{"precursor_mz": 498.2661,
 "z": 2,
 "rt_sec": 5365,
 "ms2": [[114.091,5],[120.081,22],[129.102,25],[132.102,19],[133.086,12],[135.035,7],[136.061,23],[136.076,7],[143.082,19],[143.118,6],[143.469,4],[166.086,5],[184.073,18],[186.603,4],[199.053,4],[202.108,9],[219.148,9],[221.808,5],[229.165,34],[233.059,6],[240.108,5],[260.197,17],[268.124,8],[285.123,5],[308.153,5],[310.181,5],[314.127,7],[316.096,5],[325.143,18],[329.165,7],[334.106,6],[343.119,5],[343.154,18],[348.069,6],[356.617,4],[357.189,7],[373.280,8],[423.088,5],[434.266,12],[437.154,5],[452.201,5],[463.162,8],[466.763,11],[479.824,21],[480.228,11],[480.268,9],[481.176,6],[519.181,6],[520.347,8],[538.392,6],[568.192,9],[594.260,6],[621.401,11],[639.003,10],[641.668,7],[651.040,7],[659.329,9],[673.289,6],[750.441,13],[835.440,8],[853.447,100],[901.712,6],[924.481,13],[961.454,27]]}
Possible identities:
1. AACETFLKL, firm
Mods: none
Formula: C45H74N10O13S
Error: +1.9 ppm
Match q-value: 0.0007
Measured neutral mass: 994.518 Da
Stretches of unproven order: none
Explained peaks:
| m/z | ion |
|---|---|
| 132.102 | y1 |
| 260.197 | y2 |
| 373.280 | y3 |
| 520.347 | y4 |
| 621.401 | y5 |
| 750.441 | y6 |
| 853.447 | y7 |
| 924.481 | y8 |
| 143.082 | b2 |
| 114.091 | y1-H2O |
| 835.440 | y7-H2O |
| 316.096 | int CET-H2O |
| 334.106 | int CET |
| 481.176 | int CETF |
| 120.081 | immonium F |

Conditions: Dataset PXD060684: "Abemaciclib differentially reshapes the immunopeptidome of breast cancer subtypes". The sample material stems from Homo sapiens. Sample details: strain: CAMA-1; material: cell line; health: breast adenocarcinoma (HR+); treatment: abemaciclib. Sample preparation did not include digestion with a protease. Analysis was carried out on LTQ FT.